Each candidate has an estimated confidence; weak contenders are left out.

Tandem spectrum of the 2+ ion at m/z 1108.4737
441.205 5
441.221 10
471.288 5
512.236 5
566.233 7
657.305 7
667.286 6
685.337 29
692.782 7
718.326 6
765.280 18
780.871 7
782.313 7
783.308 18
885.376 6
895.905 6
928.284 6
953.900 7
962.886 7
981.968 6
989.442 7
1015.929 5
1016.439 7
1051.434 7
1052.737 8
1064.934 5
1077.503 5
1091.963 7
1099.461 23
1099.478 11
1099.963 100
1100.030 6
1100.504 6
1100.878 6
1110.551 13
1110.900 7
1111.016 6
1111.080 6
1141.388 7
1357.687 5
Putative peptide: QGHNETDEPM[Oxidation]FTQPFMYK
Confidence: 0.90
PTMs: oxidation on M10 | Precursor error: -1.0 ppm | Cleavages seen: 7 of 17 | Neutral mass: 2214.933 Da
Peak labels:
441.205 5 unassigned
441.221 10 y3
471.288 5 unassigned
512.236 5 unassigned
566.233 7 b5
657.305 7 unassigned
667.286 6 b6
685.337 29 y5
692.782 7 unassigned
718.326 6 internal PM[Oxidation]FTQP
765.280 18 b7-NH3
780.871 7 unassigned
782.313 7 b7
783.308 18 unassigned
885.376 6 unassigned
895.905 6 unassigned
928.284 6 unassigned
953.900 7 b16++
962.886 7 unassigned
981.968 6 unassigned
989.442 7 unassigned
1015.929 5 y16++
1016.439 7 y16++ isotope
1051.434 7 unassigned
1052.737 8 unassigned
1064.934 5 unassigned
1077.503 5 unassigned
1091.963 7 unassigned
1099.461 23 unassigned
1099.478 11 parent-H2O++
1099.963 100 parent-NH3++
1100.030 6 unassigned
1100.504 6 unassigned
1100.878 6 unassigned
1110.551 13 unassigned
1110.900 7 unassigned
1111.016 6 unassigned
1111.080 6 unassigned
1141.388 7 unassigned
1357.687 5 unassigned

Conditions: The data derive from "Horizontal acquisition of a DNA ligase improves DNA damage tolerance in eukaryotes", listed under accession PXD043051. Organism of origin: Adineta vaga. Sample conditions: material: whole animal soluble protein extract. Proteins were proteolysed with trypsin. The mass spectrometer was timsTOF Pro.